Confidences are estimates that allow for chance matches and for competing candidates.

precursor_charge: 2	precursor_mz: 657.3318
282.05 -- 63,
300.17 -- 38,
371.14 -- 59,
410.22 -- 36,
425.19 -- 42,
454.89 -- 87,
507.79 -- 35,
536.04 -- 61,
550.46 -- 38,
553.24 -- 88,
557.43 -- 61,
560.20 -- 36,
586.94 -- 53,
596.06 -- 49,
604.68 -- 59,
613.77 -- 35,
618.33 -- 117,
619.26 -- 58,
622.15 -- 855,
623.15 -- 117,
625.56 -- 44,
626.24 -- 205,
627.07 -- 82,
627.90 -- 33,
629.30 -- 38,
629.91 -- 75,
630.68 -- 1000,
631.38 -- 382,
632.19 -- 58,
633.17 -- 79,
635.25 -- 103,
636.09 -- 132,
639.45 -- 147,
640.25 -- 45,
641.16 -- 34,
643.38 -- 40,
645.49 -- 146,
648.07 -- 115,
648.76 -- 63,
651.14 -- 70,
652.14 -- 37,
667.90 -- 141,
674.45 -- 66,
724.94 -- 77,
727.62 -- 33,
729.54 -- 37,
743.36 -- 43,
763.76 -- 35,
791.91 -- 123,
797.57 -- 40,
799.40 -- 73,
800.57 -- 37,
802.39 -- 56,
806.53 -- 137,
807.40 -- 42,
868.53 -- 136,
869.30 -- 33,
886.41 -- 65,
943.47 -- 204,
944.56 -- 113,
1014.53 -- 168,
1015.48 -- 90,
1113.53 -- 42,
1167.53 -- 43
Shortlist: {"EAVAGSFVQFMK": "confident, 99%"}
Mods: none; Chemical formula: C60H92N14O17S; Monoisotopic mass: 1312.6486 Da; Precursor mass error: +0.4 ppm; Matched intensity: 22%; Source protein: Uncharacterized protein (B2M23_14830, A0AAC9W442); Residues whose order the peaks leave open: E1-A2, F7-V8, F10-K12
Explained peaks:
425.19	y3
553.24	y4
799.40	y6
886.41	y7
943.47	y8
1014.53	y9
507.79	y9++
1113.53	y10
557.43	y10++
300.17	b3
371.14	b4
635.25	y5-NH3
868.53	y7-H2O
282.05	b3-H2O
410.22	b5-H2O
743.36	b8-H2O
800.57	y6 M+1
944.56	y8 M+1
1015.48	y9 M+1

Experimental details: Sample from Eubacterium limosum. Sample details: strain: ATCC 8486; genome: CP019962.1; material: cells; treatment: gamma-butyrobetaine as growth substrate; dose: 50 mM; medium: defined anaerobic low salt medium. Enzyme used for proteolysis: trypsin. Spectra were acquired on Orbitrap Fusion. Expect fragment mass errors of up to 0.5 m/z.